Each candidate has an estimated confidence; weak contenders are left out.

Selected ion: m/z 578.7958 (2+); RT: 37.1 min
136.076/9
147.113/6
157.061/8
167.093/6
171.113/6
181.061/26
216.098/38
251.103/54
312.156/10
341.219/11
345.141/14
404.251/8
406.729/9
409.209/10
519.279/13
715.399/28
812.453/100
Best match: SQEPPVD[Carbamidomethyl]LSK (about even); alternatively SQEPPVDLSK[Carbamidomethyl] (less likely)
Neutral mass: 1155.577 Da
Peak identities under the best match:
  147.113 y(1)
  216.098 b(2)
  345.141 b(3)
  406.729 y(7)^2+
  519.279 y(4)
  715.399 y(6)
  812.453 y(7)

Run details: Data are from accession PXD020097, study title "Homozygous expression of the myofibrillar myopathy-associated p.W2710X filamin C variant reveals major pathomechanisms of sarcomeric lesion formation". The analysed material came from Mus musculus. Experimental condition: material: soleus muscle fiber sarcoplasm, laser-microdissected; extract: tryptic digest. Digestion was done with trypsin. Source instrument: Q Exactive.